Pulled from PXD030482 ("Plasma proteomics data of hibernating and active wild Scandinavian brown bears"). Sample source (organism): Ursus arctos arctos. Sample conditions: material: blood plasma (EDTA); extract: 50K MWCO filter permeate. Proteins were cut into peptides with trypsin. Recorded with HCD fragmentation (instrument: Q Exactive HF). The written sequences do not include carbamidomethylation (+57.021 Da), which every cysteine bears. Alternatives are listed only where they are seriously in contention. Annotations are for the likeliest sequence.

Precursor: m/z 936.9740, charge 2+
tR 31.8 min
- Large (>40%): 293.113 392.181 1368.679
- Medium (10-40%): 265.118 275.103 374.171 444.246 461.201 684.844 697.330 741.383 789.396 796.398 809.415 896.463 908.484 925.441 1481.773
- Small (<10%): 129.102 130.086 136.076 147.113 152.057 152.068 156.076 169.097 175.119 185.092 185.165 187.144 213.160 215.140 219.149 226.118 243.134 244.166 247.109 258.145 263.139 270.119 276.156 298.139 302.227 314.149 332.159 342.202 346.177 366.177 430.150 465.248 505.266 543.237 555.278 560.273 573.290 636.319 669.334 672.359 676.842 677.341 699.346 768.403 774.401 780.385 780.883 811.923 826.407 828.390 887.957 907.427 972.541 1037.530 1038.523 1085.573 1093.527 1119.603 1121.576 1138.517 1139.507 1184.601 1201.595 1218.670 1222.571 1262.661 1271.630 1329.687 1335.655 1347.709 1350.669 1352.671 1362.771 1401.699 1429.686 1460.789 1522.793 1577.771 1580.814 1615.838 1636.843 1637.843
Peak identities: 147.113 y(1), 276.156 y(2), 444.246 y(4), 573.290 y(5), 672.359 y(6), 809.415 y(7), 908.484 y(8), 1037.530 y(9), 1184.601 y(10), 1271.630 y(11), 636.319 y(11)(2+), 1368.679 y(12), 684.844 y(12)(2+), 1481.773 y(13), 741.383 y(13)(2+), 1580.814 y(14), 293.113 b(2), 392.181 b(3), 505.266 b(4), 1201.595 b(10), 1429.686 b(12), 129.102 y(1)-H2O, 130.086 y(1)-NH3, 258.145 y(2)-H2O, 555.278 y(5)-H2O, 1350.669 y(12)-H2O, 275.103 b(2)-H2O, 374.171 b(3)-H2O, 265.118 a(2), 1401.699 a(12), 169.097 internal-PA, 185.092 internal-PS, 185.165 internal-VL-CO, 213.160 internal-VL, 263.139 internal-YV, 298.139 internal-EPA, 314.149 internal-PSF-H2O, 332.159 internal-PSF, 366.177 internal-EVH, 461.201 internal-PSFE, 465.248 internal-EVHV, 560.273 internal-PSFEV, 697.330 internal-PSFEVH, 136.076 Imm-Y
Top candidate: EYVLPSFEVHVEPAEK [99%]
Modifications: none; Precursor mass error: +1.6 ppm; Intensity explained: 65%; Bond coverage: 13 of 15; Neutral mass: 1871.933 Da; Residues the ladder does not order: E1-Y2, P13-A14